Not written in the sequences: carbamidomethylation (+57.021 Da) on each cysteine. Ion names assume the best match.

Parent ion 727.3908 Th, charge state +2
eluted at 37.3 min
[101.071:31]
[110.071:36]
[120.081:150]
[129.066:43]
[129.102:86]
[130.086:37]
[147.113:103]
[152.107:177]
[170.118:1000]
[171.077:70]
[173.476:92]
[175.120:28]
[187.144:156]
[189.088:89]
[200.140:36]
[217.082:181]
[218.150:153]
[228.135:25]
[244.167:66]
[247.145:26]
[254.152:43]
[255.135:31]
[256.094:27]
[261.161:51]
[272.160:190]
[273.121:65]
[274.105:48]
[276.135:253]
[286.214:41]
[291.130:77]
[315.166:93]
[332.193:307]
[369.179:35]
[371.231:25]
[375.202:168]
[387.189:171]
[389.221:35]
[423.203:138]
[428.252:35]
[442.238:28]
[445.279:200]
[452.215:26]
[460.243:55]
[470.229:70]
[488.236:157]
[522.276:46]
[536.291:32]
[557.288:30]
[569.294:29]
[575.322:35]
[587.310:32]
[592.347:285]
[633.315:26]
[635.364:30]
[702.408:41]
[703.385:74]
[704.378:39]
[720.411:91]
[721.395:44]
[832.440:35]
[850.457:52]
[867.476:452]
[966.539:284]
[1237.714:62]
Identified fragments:
* 147.11 = y1
* 218.15 = y2
* 332.19 = y3
* 445.28 = y4
* 592.35 = y5
* 720.41 = y6
* 867.48 = y7
* 966.54 = y8
* 217.08 = b2
* 274.11 = b3
* 488.24 = b4
* 587.31 = b5
* 129.10 = y1-H2O
* 130.09 = y1-NH3
* 200.14 = y2-H2O
* 315.17 = y3-NH3
* 428.25 = y4-NH3
* 575.32 = y5-NH3
* 703.39 = y6-NH3
* 256.09 = b3-H2O
* 470.23 = b4-H2O
* 569.29 = b5-H2O
* 423.20 = b7-NH3++
* 189.09 = a2
* 460.24 = a4
* 228.14 = LN internal
* 244.17 = GK(hib)-CO internal
* 247.15 = VF internal
* 261.16 = FL internal
* 272.16 = GK(hib) internal
* 276.14 = FQ internal
* 371.23 = GK(hib)V internal
* 375.20 = VFQ internal
* 387.19 = DGK(hib) internal
* 389.22 = QFL internal
* 522.28 = VFQF internal
* 536.29 = FQFL internal
* 101.07 = Imm-Q
* 120.08 = Imm-F
Sequence: TDGK(hib)VFQFLNAK (90%)
Modifications: hydroxyisobutyrylation on K4
Chemical formula: C67H104N16O20
Precursor mass error: +4.0 ppm
Cleavages seen: 10 of 11
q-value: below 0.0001
From protein: Large ribosomal subunit protein eL24 (Rpl24, Q8BP67)
Protein positions: 24-35
Protein's organism: Mus musculus
Precursor neutral mass: 1452.767 Da
Residues the ladder does not order: T1-D2

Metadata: The sample was sourced from Mus musculus. Cleaved with trypsin. Spectra were recorded on Q Exactive Plus using HCD fragmentation.